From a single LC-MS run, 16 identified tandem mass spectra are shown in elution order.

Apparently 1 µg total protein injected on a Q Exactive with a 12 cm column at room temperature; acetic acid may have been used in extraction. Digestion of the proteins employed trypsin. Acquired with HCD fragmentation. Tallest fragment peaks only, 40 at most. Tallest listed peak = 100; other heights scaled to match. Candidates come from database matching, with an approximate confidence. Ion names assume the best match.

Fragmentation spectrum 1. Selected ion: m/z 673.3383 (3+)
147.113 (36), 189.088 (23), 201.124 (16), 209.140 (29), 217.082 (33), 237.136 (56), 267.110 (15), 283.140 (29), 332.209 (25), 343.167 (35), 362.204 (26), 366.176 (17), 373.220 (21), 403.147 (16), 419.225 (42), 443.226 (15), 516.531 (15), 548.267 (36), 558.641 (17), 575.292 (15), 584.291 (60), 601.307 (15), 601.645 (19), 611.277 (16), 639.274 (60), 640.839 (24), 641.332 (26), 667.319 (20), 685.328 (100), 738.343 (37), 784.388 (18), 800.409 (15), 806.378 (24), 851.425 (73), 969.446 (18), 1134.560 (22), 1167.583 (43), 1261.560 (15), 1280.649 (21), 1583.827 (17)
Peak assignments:
- y1, 147.113
- y3, 362.204
- y4, 419.225
- y5, 548.267
- y6, 685.328
- y6++, 343.167
- y7, 784.388
- y8++, 443.226
- y11, 1167.583
- y11++, 584.291
- y12, 1280.649
- y12++, 640.839
- b2, 217.082
- b4, 403.147
- b6, 639.274
- b7, 738.343
- b8, 851.425
- y6-H2O, 667.319
- y11-H2O++, 575.292
- a2, 189.088
- a6, 611.277
- int. TV, 201.124
- int. VH-CO, 209.140
- int. VH, 237.136
- int. HE, 267.110
- int. PGQ, 283.140
- int. VHE, 366.176
Candidates:
* TDEGVHVLPGQTVHEGNTK (high)
Mods: none | Cleavages seen: 12 of 18 | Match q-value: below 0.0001

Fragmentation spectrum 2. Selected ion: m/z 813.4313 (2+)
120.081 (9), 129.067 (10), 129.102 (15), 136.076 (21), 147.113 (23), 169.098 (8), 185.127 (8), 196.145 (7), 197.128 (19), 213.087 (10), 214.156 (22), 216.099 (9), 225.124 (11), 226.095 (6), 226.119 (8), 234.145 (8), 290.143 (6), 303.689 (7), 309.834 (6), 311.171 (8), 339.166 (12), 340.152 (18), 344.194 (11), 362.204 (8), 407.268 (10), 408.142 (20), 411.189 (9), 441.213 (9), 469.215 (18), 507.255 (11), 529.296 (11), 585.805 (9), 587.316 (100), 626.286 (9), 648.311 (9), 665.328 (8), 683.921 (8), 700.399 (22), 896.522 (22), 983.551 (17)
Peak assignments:
- y1, 147.113
- y2, 234.145
- y3, 362.204
- y5, 587.316
- y6, 700.399
- y8, 896.522
- y9, 983.551
- y1-H2O, 129.102
- y3-H2O, 344.194
- b2-NH3, 225.124
- b3-H2O, 339.166
- b3-NH3, 340.152
- b4-NH3, 411.189
- a2, 214.156
- int. GA, 129.067
- int. PV, 197.128
- int. QS, 216.099
- int. PQ, 226.119
- int. PVLP, 407.268
- int. PQQS, 441.213
Candidates:
* QIDASGASPVLPQQSK (fairly high)
Mods: none | Cleavages seen: 7 of 15 | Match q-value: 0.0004

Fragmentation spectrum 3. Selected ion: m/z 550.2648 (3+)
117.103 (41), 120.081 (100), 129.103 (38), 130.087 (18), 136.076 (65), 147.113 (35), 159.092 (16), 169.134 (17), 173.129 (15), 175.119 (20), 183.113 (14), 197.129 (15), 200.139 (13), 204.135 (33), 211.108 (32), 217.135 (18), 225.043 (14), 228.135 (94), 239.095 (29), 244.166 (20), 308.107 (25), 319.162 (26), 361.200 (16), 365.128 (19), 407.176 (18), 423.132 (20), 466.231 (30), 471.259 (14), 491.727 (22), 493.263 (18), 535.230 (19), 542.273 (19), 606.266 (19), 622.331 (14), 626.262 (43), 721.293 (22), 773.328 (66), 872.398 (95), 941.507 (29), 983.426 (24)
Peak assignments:
- y1, 147.113
- y2, 244.166
- b4, 542.273
- y1-H2O, 129.103
- y1-NH3, 130.087
- b3-H2O, 361.200
- Imm-F, 120.081
- Imm-Y, 136.076
- Imm-W, 159.092
Candidates:
* HLQYANAC(cam)NFWPK (fairly high)
Mods: carbamidomethylation on C8 | Cleavages seen: 3 of 12 | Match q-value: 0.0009

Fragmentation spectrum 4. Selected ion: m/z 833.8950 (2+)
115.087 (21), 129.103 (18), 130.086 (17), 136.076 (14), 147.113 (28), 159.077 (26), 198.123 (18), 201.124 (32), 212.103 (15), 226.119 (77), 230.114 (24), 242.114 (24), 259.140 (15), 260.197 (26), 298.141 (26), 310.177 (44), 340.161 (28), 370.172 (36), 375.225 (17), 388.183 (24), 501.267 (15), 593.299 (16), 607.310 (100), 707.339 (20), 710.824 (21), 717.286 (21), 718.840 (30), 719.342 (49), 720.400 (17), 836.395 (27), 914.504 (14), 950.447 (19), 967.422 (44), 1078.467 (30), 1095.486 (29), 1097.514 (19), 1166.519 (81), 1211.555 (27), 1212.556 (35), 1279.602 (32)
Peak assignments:
- y1, 147.113
- y2, 260.197
- y3, 375.225
- y5, 593.299
- y6, 707.339
- y7, 836.395
- y8, 967.422
- y9, 1095.486
- y10, 1166.519
- y11, 1279.602
- b2, 159.077
- b4, 388.183
- b5, 501.267
- y1-H2O, 129.103
- y1-NH3, 130.086
- y9-NH3, 1078.467
- b3-H2O, 242.114
- b4-H2O, 370.172
- int. TQ-H2O, 212.103
- int. TQ, 230.114
Candidates:
* TGTQLAQMENSMDIK (high)
Mods: none | Cleavages seen: 11 of 14 | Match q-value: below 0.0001

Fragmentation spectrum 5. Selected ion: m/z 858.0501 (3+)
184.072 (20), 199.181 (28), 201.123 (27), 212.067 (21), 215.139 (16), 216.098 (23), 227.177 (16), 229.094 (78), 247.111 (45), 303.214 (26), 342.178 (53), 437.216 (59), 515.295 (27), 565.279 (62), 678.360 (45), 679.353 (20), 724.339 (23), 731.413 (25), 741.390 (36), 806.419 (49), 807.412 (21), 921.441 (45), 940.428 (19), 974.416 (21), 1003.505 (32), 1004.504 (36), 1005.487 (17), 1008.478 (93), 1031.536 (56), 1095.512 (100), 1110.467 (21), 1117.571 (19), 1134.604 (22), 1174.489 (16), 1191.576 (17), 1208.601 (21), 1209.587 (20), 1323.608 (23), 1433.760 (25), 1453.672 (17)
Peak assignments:
- y3, 437.216
- y4, 565.279
- y5, 678.360
- y6, 806.419
- y7, 921.441
- y8, 1008.478
- y9, 1095.512
- y10, 1208.601
- y11, 1323.608
- b2, 229.094
- b3, 342.178
- y10-NH3, 1191.576
- b2-NH3, 212.067
- b10-NH3, 974.416
- int. LS, 201.123
Candidates:
* NNLSSSGETTEEDLSSDQLQFDR (high)
Mods: none | Cleavages seen: 11 of 22 | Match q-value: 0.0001

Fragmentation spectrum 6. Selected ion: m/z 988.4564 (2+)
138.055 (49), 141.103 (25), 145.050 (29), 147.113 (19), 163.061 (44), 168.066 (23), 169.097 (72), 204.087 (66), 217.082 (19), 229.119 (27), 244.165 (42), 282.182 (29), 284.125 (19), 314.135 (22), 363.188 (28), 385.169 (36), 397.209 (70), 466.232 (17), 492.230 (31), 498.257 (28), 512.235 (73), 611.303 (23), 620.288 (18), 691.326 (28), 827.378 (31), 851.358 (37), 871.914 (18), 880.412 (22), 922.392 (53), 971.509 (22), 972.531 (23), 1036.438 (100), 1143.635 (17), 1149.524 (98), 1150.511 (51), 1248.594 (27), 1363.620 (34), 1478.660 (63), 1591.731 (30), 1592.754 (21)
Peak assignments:
- y1, 147.113
- y3, 363.188
- y4, 492.230
- y5, 620.288
- y6, 691.326
- y7, 851.358
- y8, 922.392
- y9, 1036.438
- y10, 1149.524
- y11, 1248.594
- y12, 1363.620
- y14, 1591.731
- y16++, 880.412
- b2, 217.082
- b3, 314.135
- b4, 385.169
- b5, 498.257
- b8, 827.378
- int. PA-CO, 141.103
- int. PA, 169.097
- int. LD, 229.119
- int. PAL, 282.182
- int. DPA, 284.125
- int. DPAL, 397.209
- int. PALDD, 512.235
- int. PALDDV, 611.303
Candidates:
* TDPALDDVLNAC(cam)AQESEK (high)
Mods: carbamidomethylation on C12 | Cleavages seen: 15 of 17 | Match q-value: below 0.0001

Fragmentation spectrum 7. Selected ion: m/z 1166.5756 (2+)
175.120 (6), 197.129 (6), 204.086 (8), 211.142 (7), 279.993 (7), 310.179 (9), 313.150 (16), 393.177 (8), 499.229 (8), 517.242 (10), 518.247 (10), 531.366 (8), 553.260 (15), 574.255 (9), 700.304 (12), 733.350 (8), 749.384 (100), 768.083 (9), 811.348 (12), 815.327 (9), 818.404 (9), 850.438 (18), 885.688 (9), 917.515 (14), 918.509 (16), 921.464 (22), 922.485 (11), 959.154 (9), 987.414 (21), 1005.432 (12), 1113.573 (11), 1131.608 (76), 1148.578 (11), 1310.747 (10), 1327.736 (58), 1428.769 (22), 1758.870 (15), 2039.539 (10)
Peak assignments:
- y2, 310.179
- y4, 553.260
- y6, 749.384
- y7, 850.438
- y8, 921.464
- y10, 1131.608
- y12, 1327.736
- y13, 1428.769
- y17, 1758.870
- b5, 517.242
- b6, 574.255
- b11, 1005.432
- y10-H2O, 1113.573
- b4-H2O, 313.150
- b5-H2O, 499.229
- b8-H2O, 700.304
- b9-H2O, 815.327
- b11-H2O, 987.414
- int. PV, 197.129
Candidates:
* TGTAWGSGDATPVPLATPVNEYK (fairly high)
Mods: none | Cleavages seen: 10 of 22 | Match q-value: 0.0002

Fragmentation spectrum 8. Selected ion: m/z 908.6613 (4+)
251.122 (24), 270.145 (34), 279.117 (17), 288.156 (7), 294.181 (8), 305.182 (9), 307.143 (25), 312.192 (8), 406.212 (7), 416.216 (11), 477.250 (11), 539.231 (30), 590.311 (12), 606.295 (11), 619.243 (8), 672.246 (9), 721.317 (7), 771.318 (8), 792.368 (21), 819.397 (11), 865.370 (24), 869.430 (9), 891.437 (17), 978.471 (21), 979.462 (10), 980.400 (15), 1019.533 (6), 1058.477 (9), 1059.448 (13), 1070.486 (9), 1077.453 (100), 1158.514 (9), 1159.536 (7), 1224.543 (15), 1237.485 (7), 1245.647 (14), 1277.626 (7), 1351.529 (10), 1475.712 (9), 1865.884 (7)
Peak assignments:
- y2, 307.143
- y3, 406.212
- y4, 477.250
- y5, 606.295
- y6, 721.317
- y8, 865.370
- y9, 980.400
- y10, 1077.453
- y10++, 539.231
- y11, 1237.485
- y11++, 619.243
- y12, 1351.529
- b3, 288.156
- b4, 416.216
- y10-H2O, 1059.448
- b3-H2O, 270.145
- int. PTL-H2O, 294.181
- int. PTL, 312.192
Candidates:
* STVQPTLIC(cam)LTAQHLC(cam)DNVENC(cam)PDGSDEAVC(cam)K (fairly high)
Mods: carbamidomethylation on C9, carbamidomethylation on C16, carbamidomethylation on C22 and carbamidomethylation on C31 | Cleavages seen: 12 of 31 | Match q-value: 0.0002

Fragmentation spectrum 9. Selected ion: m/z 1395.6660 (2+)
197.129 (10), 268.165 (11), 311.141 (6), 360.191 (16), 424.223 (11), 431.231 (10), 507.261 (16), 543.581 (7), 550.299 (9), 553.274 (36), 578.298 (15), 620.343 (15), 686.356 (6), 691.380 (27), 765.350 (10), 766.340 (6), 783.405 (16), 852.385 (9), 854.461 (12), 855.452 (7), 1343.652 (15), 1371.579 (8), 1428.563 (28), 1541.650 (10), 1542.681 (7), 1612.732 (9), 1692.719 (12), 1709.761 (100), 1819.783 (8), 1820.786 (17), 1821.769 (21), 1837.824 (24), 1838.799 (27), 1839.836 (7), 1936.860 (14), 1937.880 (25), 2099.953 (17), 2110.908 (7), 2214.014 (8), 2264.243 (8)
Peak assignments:
- y5, 553.274
- y7, 765.350
- y8, 852.385
- y13, 1371.579
- y14, 1428.563
- y15, 1541.650
- y16, 1612.732
- y17, 1709.761
- y18, 1837.824
- y19, 1936.860
- y20, 2099.953
- b3, 268.165
- b4, 431.231
- b5, 578.298
- b6, 691.380
- b7, 854.461
- y17-NH3, 1692.719
- y18-H2O, 1819.783
- y18-NH3, 1820.786
- a5, 550.299
- int. PV, 197.129
- int. YF, 311.141
- int. PVY, 360.191
- int. YFI, 424.223
- int. PVYF, 507.261
- int. PVYFI, 620.343
- int. PVYFIY, 783.405
- y19 isotope, 1937.880
Candidates:
* APVYFIYVQPAIGSGC(cam)NTSPDSAGYR (high)
Mods: carbamidomethylation on C16 | Cleavages seen: 14 of 25 | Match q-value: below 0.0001

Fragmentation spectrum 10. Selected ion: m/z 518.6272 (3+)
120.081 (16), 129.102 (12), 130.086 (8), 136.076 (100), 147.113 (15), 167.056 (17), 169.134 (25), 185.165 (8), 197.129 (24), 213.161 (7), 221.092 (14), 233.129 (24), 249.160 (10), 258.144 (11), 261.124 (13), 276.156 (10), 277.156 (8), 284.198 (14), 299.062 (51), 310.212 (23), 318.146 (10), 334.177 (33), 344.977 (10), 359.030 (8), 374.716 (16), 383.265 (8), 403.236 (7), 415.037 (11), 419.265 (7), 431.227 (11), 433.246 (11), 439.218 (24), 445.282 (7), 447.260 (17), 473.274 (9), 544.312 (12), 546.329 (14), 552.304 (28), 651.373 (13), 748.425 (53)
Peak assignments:
- y1, 147.113
- y2, 276.156
- y3, 439.218
- y4, 552.304
- y5, 651.373
- y6, 748.425
- y6++, 374.716
- b2, 221.092
- b3, 334.177
- b4, 447.260
- b5, 546.329
- y1-H2O, 129.102
- y1-NH3, 130.086
- y2-H2O, 258.144
- a4, 419.265
- int. VP-CO, 169.134
- int. LV-CO, 185.165
- int. VP, 197.129
- int. LV, 213.161
- int. PY-CO, 233.129
- int. LY-CO, 249.160
- int. PY, 261.124
- int. LY, 277.156
- int. GLL, 284.198
- int. LVP, 310.212
- int. GLLV, 383.265
- int. LVPY, 473.274
- Imm-Y, 136.076
Candidates:
* YGLLVPYPVLYEK (high)
Mods: none | Cleavages seen: 10 of 12 | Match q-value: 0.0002

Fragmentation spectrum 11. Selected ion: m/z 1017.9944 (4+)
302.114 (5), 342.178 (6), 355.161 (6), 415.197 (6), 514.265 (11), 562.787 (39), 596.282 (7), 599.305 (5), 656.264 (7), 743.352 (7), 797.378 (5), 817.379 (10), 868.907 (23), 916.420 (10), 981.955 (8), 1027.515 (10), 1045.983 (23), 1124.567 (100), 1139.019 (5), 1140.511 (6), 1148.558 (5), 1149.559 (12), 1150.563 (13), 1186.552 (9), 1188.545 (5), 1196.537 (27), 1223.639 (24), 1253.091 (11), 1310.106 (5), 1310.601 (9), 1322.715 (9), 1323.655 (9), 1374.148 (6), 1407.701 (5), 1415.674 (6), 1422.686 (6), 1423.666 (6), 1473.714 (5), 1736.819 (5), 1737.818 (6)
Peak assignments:
- y5, 599.305
- y7, 817.379
- y9, 1027.515
- y9++, 514.265
- y10, 1124.567
- y10++, 562.787
- y11, 1223.639
- y12, 1322.715
- b5, 596.282
- b6, 743.352
- b11, 1186.552
- b13, 1422.686
- b16, 1736.819
- b16++, 868.907
- b18++, 981.955
- b19++, 1045.983
- b20++, 1139.019
- b21++, 1196.537
- b22++, 1253.091
- b23++, 1310.106
- b24+++, 916.420
- b25++, 1423.666
- int. WD, 302.114
- int. NQV, 342.178
- int. QEP, 355.161
- int. WDI, 415.197
- int. PEQWD, 656.264
- b23++ isotope, 1310.601
- b16 isotope, 1737.818
Candidates:
* (ac)-ATFPHFGTDAVHVGQEPEQWDINQVVPPISMSTTYK (fairly high)
Mods: acetylation on the N-terminus | Cleavages seen: 17 of 35 | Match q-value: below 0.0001

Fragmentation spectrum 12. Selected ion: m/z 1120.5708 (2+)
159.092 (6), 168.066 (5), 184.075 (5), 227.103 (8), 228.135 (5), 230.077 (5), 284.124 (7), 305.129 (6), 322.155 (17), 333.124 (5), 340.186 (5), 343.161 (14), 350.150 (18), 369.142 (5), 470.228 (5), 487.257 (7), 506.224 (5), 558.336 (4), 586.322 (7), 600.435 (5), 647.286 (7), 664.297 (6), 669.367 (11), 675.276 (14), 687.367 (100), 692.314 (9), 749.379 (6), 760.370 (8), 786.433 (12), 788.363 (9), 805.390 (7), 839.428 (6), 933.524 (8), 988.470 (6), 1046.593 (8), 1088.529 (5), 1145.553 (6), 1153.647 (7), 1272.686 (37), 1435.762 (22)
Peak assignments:
- y7, 687.367
- y8, 786.433
- y10, 1046.593
- y12, 1272.686
- y13, 1435.762
- b2, 350.150
- b5, 692.314
- b6, 805.390
- y7-H2O, 669.367
- b5-NH3, 675.276
- b6-NH3, 788.363
- a2, 322.155
- int. PE, 227.103
- int. NI, 228.135
- int. DN, 230.077
- int. PGE, 284.124
- int. PEL, 340.186
- int. LDN, 343.161
- int. PGESV, 470.228
- int. PELF, 487.257
- int. YLDN, 506.224
- int. PELFV, 586.322
- Imm-W, 159.092
Candidates:
* WYLDNIYPELFVPGESVAK (fairly high)
Mods: none | Cleavages seen: 7 of 18 | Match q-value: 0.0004

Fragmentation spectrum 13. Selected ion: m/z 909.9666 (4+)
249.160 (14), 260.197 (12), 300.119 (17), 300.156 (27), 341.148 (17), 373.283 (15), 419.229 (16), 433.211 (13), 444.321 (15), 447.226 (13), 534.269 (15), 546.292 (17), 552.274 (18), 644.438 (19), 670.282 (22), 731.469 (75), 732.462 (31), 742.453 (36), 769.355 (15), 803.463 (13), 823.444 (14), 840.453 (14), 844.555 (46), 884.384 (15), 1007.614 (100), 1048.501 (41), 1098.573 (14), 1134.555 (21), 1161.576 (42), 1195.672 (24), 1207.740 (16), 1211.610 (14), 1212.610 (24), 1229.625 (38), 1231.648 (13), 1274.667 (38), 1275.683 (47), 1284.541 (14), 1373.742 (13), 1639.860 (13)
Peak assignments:
- y2, 260.197
- y3, 373.283
- y4, 444.321
- y6, 644.438
- y7, 731.469
- y8, 844.555
- y9, 1007.614
- y11, 1207.740
- b10, 840.453
- b14, 1229.625
- b7-NH3, 552.274
- b10-NH3, 823.444
- b13-NH3, 1098.573
- b14-H2O, 1211.610
- b14-NH3, 1212.610
- int. PQD, 341.148
- int. LGTF, 419.229
- int. PQDSNQ, 670.282
Candidates:
* LGGLGGNLGTFGANPQDSNQVDTSETVYISSLALLK (fairly high)
Mods: none | Cleavages seen: 10 of 35 | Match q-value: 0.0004

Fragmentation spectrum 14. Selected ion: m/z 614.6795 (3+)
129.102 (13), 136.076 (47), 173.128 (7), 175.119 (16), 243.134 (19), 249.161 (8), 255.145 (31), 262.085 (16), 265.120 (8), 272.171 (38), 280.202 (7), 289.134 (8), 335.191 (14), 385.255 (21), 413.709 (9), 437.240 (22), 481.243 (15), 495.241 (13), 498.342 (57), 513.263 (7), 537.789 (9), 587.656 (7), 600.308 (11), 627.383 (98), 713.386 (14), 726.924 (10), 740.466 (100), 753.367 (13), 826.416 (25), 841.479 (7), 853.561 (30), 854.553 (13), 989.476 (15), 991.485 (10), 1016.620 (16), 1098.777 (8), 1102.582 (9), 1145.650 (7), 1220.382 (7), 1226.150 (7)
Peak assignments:
- y1, 175.119
- y2, 272.171
- y3, 385.255
- y4, 498.342
- y5, 627.383
- y6, 740.466
- y7, 853.561
- y8, 1016.620
- y9, 1145.650
- y12++, 726.924
- b2, 262.085
- b7, 826.416
- b7++, 413.709
- b8, 989.476
- b8++, 495.241
- y2-NH3, 255.145
- int. IE, 243.134
- int. C(cam)K, 289.134
- int. PPIE, 437.240
- int. PPIEYL, 713.386
- Imm-Y, 136.076
Candidates:
* TC(cam)KPPIEYLLELLPR (high)
Mods: carbamidomethylation on C2 | Cleavages seen: 11 of 14 | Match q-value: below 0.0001

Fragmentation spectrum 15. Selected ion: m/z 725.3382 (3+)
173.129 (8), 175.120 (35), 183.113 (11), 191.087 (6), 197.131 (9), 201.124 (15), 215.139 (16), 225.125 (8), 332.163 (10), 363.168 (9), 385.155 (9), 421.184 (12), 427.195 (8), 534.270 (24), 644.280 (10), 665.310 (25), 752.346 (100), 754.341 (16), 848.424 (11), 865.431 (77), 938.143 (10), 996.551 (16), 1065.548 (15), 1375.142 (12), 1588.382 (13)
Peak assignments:
- y1, 175.120
- y3, 421.184
- y4, 534.270
- y5, 665.310
- y6, 752.346
- y7, 865.431
- y9, 1065.548
- b2-H2O, 225.125
- b3-H2O, 385.155
- b6-H2O, 644.280
- a2, 215.139
- int. SI-CO, 173.129
- int. SI-H2O, 183.113
- int. SI, 201.124
- int. ISM, 332.163
Candidates:
* ELC(cam)SATANFDSIISMLMDR (fairly high)
Mods: carbamidomethylation on C3 | Cleavages seen: 7 of 18 | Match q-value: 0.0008

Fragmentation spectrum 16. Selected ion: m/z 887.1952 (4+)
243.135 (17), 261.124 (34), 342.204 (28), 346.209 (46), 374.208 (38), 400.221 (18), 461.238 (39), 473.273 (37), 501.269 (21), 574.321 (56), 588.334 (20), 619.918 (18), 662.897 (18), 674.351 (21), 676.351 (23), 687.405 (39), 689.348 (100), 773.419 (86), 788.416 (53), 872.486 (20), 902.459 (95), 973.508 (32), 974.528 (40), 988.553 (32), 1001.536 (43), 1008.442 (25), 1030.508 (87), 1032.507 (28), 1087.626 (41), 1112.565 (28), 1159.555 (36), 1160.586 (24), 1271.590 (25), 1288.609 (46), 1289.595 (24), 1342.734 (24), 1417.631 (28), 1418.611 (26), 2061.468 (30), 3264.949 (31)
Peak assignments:
- y3, 346.209
- y4, 461.238
- y5, 574.321
- y6, 689.348
- y7, 788.416
- y8, 902.459
- y9, 973.508
- y10, 1030.508
- y11, 1159.555
- y12, 1288.609
- y13, 1417.631
- b5, 588.334
- b6, 687.405
- y12-NH3, 1271.590
- int. EL, 243.135
- int. PY, 261.124
- int. VEL, 342.204
- int. LPY, 374.208
- int. VSNV, 400.221
- int. PYLV, 473.273
- int. PYLVSN, 674.351
Candidates:
* TLPYLVSNVVELLDLEDNTEEEGANVDLDAQK (fairly high)
Mods: none | Cleavages seen: 13 of 31 | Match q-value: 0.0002